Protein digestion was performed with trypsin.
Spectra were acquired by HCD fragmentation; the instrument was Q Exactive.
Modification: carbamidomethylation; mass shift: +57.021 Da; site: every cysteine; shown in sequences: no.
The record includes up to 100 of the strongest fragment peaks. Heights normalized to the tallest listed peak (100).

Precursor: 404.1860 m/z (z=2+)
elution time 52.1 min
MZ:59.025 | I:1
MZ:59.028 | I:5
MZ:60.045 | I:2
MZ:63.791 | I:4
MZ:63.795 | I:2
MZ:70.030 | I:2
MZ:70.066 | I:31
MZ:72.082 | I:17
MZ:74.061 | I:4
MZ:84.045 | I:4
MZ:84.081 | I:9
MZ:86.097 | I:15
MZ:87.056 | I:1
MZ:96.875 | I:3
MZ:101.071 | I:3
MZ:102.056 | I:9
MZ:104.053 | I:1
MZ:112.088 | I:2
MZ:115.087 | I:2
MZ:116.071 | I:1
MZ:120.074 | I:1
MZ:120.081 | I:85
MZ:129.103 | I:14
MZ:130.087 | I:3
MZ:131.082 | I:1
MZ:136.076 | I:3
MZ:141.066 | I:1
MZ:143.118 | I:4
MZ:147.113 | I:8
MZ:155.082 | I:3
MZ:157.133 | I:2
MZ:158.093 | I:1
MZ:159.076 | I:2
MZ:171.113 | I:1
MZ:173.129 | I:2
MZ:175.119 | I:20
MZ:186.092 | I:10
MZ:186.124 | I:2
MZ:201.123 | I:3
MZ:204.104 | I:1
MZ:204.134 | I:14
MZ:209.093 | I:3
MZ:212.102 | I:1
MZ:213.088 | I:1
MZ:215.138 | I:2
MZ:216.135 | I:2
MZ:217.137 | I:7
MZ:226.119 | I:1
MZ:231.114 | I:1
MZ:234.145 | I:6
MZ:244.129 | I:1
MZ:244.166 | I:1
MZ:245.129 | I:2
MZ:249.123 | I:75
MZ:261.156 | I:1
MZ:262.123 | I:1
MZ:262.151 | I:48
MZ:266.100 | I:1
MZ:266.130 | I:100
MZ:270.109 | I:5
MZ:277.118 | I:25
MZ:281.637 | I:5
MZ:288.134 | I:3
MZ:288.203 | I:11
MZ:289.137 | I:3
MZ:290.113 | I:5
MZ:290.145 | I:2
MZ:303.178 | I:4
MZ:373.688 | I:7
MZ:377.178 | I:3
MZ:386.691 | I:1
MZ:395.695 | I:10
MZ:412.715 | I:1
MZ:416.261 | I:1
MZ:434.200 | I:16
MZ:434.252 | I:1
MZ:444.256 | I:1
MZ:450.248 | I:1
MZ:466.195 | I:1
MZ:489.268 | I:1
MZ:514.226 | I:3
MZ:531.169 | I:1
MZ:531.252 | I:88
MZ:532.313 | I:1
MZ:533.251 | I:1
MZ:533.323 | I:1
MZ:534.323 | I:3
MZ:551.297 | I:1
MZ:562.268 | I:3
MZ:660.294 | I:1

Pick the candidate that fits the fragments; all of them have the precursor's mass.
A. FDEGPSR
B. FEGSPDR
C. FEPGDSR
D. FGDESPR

C (FEPGDSR). Matched b and y ions: 3 for A, 6 for B, 8 for C and 2 for D.

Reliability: 99%
Peak assignments: 175.119 is y1 +R; 262.151 is y2 +S; 377.178 is y3 +D; 434.200 is y4 +G; 531.252 is y5 +P; 266.130 is y5++; 660.294 is y6 +E; 277.118 is b2 +FE; 158.093 is y1-NH3; 209.093 is y4-NH3++; 514.226 is y5-NH3; 249.123 is a2; 155.082 is int(PG); 270.109 is int(PGD); 60.045 is Imm-S; 70.066 is Imm-P; 84.045 is Imm-E-H2O; 102.056 is Imm-E; 112.088 is Imm-R-NH3; 120.081 is Imm-F